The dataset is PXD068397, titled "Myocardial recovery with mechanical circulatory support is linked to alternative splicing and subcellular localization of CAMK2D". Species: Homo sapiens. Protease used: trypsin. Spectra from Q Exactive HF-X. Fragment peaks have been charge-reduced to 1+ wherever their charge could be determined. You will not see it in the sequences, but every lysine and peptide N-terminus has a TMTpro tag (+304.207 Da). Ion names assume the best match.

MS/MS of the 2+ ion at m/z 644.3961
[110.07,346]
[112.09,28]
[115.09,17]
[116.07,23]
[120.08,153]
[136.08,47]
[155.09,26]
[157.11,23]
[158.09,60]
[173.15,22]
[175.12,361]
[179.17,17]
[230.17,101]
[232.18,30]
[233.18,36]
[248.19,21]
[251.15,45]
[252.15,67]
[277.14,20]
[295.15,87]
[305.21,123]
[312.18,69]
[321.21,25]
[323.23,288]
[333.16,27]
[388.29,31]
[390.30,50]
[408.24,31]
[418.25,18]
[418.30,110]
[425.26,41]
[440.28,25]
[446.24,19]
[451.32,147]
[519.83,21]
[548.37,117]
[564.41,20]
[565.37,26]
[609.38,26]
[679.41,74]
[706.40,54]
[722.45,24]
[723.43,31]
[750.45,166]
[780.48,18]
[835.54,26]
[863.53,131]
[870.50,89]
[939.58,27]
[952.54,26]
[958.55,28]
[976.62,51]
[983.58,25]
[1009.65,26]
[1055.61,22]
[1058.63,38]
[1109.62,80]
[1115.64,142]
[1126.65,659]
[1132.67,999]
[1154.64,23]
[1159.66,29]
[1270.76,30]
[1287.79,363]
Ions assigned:
- 175.12: y(1) +R
- 312.18: y(2) +H
- 425.26: y(3) +I
- 609.38: y(5) +AI
- 723.43: y(6) +N
- 870.50: y(7) +F
- 418.30: b(1) +L
- 565.37: b(2) +F
- 679.41: b(3) +N
- 750.45: b(4) +A
- 863.53: b(5) +I
- 976.62: b(6) +I
- 157.11: y(1)-H2O
- 158.09: y(1)-NH3
- 295.15: y(2)-NH3
- 408.24: y(3)-NH3
- 706.40: y(6)-NH3
- 390.30: a(1)
- 722.45: a(4)
- 835.54: a(5)
- 1287.79: precursor
- 333.16: FNA internal
- 446.24: FNAI internal
- 110.07: immonium H
- 112.09: immonium R-NH3
- 120.08: immonium F
- 305.21: cleaved tag
Sequence: LFNAIIHR
Reliability: secure, 99%
Mods: only the fixed ones | Calculated mass: 1286.7784 Da | Precursor mass error: -0.6 ppm | Explained intensity: 44% | From protein: Plectin (PLEC, Q15149) | Protein positions: 329-336 | Species: Homo sapiens | Measured neutral mass: 1286.778 Da